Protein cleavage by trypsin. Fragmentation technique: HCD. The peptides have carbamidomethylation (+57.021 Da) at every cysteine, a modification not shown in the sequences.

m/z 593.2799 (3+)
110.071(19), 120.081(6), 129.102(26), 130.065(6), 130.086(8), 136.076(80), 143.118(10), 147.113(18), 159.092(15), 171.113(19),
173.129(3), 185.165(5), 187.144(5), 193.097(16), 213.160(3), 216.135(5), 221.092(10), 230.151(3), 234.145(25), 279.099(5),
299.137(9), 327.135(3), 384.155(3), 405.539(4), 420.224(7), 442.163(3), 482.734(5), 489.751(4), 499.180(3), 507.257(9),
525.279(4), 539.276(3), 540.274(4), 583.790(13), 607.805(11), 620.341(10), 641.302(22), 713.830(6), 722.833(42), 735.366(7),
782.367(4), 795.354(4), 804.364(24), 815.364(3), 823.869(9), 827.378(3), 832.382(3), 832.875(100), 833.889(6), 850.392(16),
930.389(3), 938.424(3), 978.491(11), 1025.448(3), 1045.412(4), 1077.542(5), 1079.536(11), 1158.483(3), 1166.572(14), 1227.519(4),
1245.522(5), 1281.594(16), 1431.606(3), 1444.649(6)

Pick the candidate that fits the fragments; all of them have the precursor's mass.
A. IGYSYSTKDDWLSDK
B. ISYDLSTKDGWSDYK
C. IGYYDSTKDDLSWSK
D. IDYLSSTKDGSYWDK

C fits best. In terms of matched b and y ions, the counts are 6 for A, 2 for B, 21 for C and 2 for D.

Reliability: 0.99
Matched peaks:
* 129.102 = y1-H2O
* 130.086 = y1-NH3
* 136.076 = Imm-Y
* 143.118 = a2
* 147.113 = y1
* 159.092 = Imm-W
* 171.113 = b2
* 193.097 = int. GY-CO
* 216.135 = y2-H2O
* 221.092 = int. GY
* 230.151 = int. TK
* 234.145 = y2
* 279.099 = int. YD
* 299.137 = int. YY-CO
* 327.135 = int. YY
* 384.155 = int. GYY
* 420.224 = y3
* 442.163 = int. YYD
* 489.751 = y8^2
* 499.180 = int. GYYD
* 507.257 = y4
* 540.274 = y9^2
* 583.790 = y10^2
* 620.341 = y5
* 641.302 = y11^2
* 713.830 = y12-H2O^2
* 722.833 = y12^2
* 735.366 = y6
* 795.354 = y13-H2O^2
* 804.364 = y13^2
* 823.869 = y14-H2O^2
* 832.382 = y7-H2O
* 832.875 = y14^2
* 850.392 = y7
* 978.491 = y8
* 1025.448 = b9-H2O
* 1079.536 = y9
* 1158.483 = b10
* 1166.572 = y10
* 1281.594 = y11
* 1444.649 = y12